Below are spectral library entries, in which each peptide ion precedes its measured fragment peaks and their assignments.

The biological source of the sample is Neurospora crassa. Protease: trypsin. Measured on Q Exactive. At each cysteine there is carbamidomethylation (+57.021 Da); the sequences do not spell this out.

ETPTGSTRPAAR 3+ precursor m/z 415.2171
101.071	5	?
102.056	9	a1
110.072	41	?
112.088	8	imm. R-NH3
113.071	4	?
115.087	11	?
116.071	5	?
120.081	6	?
127.087	3	?
129.103	32	?
130.087	3	?
136.062	100	?
136.076	6	?
139.087	2	?
140.071	26	?
141.102	4	?
147.113	5	?
152.057	4	?
155.082	6	?
156.077	5	?
157.109	2	y1-H2O
158.081	11	?
158.093	5	y1-NH3
159.077	4	?
167.082	5	?
169.098	4	?
169.133	4	?
171.113	16	?
175.119	40	y1
185.093	19	?
187.145	3	?
199.107	8	?
203.103	10	a2
212.104	2	?
213.087	5	b2-H2O
226.118	2	?
226.156	2	?
250.093	6	?
285.677	2	y5(2+)
330.060	5	?
330.689	5	?
336.202	4	y6(2+)
338.522	10	y10(3+)
344.978	2	?
348.071	3	?
362.691	2	?
379.717	2	y7(2+)
401.992	9	?
408.229	31	y8(2+)
417.229	5	?
436.739	6	?
449.748	7	y9-H2O(2+)
458.753	63	y9(2+)
463.743	9	?
476.259	2	?
498.272	6	y10-H2O(2+)
498.767	6	y10-NH3(2+)
507.280	38	y10(2+)
509.769	7	?
546.263	4	?
565.287	4	?
654.364	4	y6-NH3
798.432	6	?
899.467	6	y9-NH3
Confidence: 0.99

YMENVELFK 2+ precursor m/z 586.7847
101.072	5	?
102.056	6	imm. E
104.053	19	imm. M
104.107	4	?
110.072	16	?
119.050	8	?
120.081	36	imm. F
129.103	32	y1-H2O
130.066	5	?
130.087	14	y1-NH3
133.043	4	?
136.076	99	imm. Y
147.044	4	?
147.113	21	y1
159.092	7	?
173.129	8	?
174.091	8	?
175.120	18	?
183.113	4	?
184.074	8	?
185.166	7	?
186.124	5	int(NV-CO)
197.129	4	?
199.181	5	?
201.123	7	int(VE-CO)
206.100	8	?
214.119	9	int(NV)
215.140	4	int(EL-CO)
219.113	100	?
219.149	4	?
226.083	5	int(EN-H2O)
226.119	5	?
229.118	8	int(VE)
233.165	5	?
243.134	7	int(EL)
244.094	12	int(EN)
246.156	5	?
251.122	22	?
261.090	5	int(ME)
267.117	45	a2
276.171	4	y2-H2O
279.116	7	?
294.182	16	y2
295.110	6	b2
297.157	6	?
325.151	13	int(ENV-H2O)
342.204	4	int(VEL)
343.163	12	int(ENV)
407.267	11	y3
422.170	5	?
454.195	5	?
472.204	8	int(ENVE)
500.289	4	?
528.283	4	?
536.308	6	y4
543.287	5	?
565.228	4	?
635.376	4	y5
749.427	7	y6
856.490	5	?
860.448	6	y7-H2O
861.438	4	y7-NH3
878.464	13	y7
1009.498	4	y8
Confidence: 0.99

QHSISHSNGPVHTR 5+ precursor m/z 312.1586
110.072	100	imm. H
111.056	4	?
127.087	4	int(GP-CO)
129.103	5	?
136.076	4	?
155.081	3	int(GP)
156.077	5	?
158.093	4	y1-NH3
166.061	6	?
169.134	7	?
173.129	16	?
175.119	20	y1
176.082	11	?
179.093	5	?
197.104	7	int(HS-CO)
198.111	9	y3-H2O(2+)
202.083	3	int(SN)
203.788	3	y5(3+)
204.077	4	?
207.117	19	y3(2+)
208.072	3	?
211.114	4	?
221.104	39	int(HT-H2O)
225.099	17	int(HS)
232.142	3	?
237.134	4	int(VH)
239.114	3	int(HT)
249.099	43	b2-NH3
256.650	4	y4(2+)
259.139	3	y2-NH3
276.167	31	y2
294.121	3	?
305.179	7	y5(2+)
314.154	4	?
318.121	6	?
323.160	10	?
333.688	6	y6(2+)
335.148	5	b3-H2O
336.131	18	b3-NH3
337.159	3	b6-NH3(2+)
353.157	10	b3
371.669	3	?
395.215	7	y3-H2O
396.204	5	y3-NH3
403.209	6	?
413.227	45	y3
421.222	5	?
425.714	3	y8-NH3(2+)
428.690	6	?
431.205	4	?
437.695	5	b8-NH3(2+)
448.693	3	?
449.213	3	b4-NH3
457.200	9	?
466.208	13	b9-NH3(2+)
483.195	6	?
512.297	14	y4
518.237	6	?
536.249	4	b5-NH3
609.350	5	y5
666.373	5	y6
683.309	5	?
780.412	3	y7
867.439	4	y8
Confidence: 0.99

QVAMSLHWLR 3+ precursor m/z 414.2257
101.072	8	a1
104.054	17	imm. M
110.072	100	imm. H
112.088	5	imm. R-NH3
116.071	7	?
120.081	37	?
127.087	41	?
129.103	20	?
130.066	5	?
130.086	8	?
136.076	10	?
138.092	10	?
143.118	7	int(VA-CO)
147.114	10	?
155.118	10	?
157.134	6	?
158.093	8	y1-NH3
159.092	16	imm. W
159.113	11	?
169.135	5	?
171.114	7	int(VA)
173.129	19	int(SL-CO)
175.090	27	int(AM-CO)
175.120	49	y1
182.129	38	?
183.113	69	int(SL-H2O)
184.074	6	?
187.108	7	?
199.181	9	?
200.140	20	a2
201.124	7	int(SL)
203.085	11	int(AM)
210.125	13	b2-H2O
219.150	7	?
220.153	9	?
228.135	6	b2
251.151	8	int(LH)
271.177	6	a3
272.107	7	int(AMS-H2O)
272.176	7	?
281.161	15	b3-H2O
288.204	22	y2
290.118	6	int(AMS)
296.152	7	int(HW-CO)
306.175	38	y4(2+)
320.173	7	int(SLH-H2O)
324.146	13	int(HW)
338.181	9	int(SLH)
362.717	5	y5(2+)
400.210	9	?
406.233	8	y6(2+)
412.200	8	b4-H2O
457.256	5	y3-NH3
474.284	76	y3
481.223	18	?
499.235	6	b5-H2O
559.353	7	?
570.316	13	?
594.314	12	y4-NH3
603.326	6	?
611.343	48	y4
724.429	9	y5
729.458	6	?
811.458	32	y6
Confidence: 0.99